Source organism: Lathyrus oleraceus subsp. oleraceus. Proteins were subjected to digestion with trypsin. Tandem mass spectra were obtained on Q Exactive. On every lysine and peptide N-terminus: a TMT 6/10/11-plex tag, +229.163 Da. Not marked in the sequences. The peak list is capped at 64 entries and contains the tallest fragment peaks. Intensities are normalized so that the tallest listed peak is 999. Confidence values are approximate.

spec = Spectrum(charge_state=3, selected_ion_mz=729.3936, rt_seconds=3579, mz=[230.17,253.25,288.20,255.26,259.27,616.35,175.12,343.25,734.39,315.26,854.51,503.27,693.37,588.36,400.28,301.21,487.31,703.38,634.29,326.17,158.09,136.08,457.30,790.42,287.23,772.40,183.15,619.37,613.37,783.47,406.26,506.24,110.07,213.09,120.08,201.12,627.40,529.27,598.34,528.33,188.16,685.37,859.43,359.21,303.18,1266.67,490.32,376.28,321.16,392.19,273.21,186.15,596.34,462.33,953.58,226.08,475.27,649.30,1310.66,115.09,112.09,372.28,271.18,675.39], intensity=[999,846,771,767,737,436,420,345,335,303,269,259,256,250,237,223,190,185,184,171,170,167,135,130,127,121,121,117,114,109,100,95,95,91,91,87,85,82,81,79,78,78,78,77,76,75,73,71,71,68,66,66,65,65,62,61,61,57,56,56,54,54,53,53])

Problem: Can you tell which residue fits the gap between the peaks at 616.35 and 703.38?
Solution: The gap equals 87.03 and corresponds to serine (S), which has a residue mass of 87.03.

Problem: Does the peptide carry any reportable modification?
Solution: Nope.

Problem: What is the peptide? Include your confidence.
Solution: AVSESSSNNQVAGLPIDLR
Assignment confidence: 0.99

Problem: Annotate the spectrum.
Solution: 230.17 cleaved tag, 288.20 y2, 616.35 b4, 175.12 y1, 854.51 y8, 588.36 a4, 400.28 b2, 301.21 b1, 487.31 b3, 703.38 b5, 326.17 internal-PID, 158.09 y1-NH3, 790.42 b6, 772.40 b6-H2O, 613.37 y5, 783.47 y7, 598.34 y11++, 685.37 b5-H2O, 859.43 b7-H2O, 273.21 a1, 596.34 y5-NH3, 953.58 y9, 112.09 immonium R-NH3, 372.28 a2, 271.18 y2-NH3, 675.39 a5